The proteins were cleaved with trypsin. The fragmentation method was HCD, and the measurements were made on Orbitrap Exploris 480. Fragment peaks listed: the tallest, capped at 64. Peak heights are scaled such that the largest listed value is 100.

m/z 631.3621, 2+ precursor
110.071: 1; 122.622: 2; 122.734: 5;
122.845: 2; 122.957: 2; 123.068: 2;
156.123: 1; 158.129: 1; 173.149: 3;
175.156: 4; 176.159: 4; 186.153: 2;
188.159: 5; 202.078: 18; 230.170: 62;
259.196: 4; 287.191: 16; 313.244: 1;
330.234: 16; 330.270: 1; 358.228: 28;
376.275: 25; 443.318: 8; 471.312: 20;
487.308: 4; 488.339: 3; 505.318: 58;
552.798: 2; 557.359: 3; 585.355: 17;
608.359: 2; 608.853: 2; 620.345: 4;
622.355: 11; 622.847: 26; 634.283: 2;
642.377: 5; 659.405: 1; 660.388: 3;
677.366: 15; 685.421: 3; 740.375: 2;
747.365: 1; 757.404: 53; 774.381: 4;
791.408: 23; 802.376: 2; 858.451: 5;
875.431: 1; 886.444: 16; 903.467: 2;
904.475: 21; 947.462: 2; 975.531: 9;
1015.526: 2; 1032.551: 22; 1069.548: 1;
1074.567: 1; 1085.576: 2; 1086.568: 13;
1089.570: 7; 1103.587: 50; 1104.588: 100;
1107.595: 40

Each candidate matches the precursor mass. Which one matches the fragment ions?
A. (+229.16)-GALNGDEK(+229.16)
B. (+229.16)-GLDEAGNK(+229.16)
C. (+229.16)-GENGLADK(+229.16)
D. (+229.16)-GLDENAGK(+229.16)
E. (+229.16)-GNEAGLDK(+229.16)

Pick A, (+229.16)-GALNGDEK(+229.16).

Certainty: 0.99
Fragment matches: 230.170 [intact tag] | 259.196 [a1] | 287.191 [b1] | 330.234 [a2] | 358.228 [b2] | 376.275 [y1] | 443.318 [a3] | 471.312 [b3] | 487.308 [y2-H2O] | 505.318 [y2] | 557.359 [a4] | 585.355 [b4] | 620.345 [y3] | 622.355 [precursor-H2O(2+)] | 622.847 [precursor-NH3(2+)] | 642.377 [b5] | 677.366 [y4] | 740.375 [b6-NH3] | 757.404 [b6] | 774.381 [y5-NH3] | 791.408 [y5] | 858.451 [a7] | 886.444 [b7] | 975.531 [y7]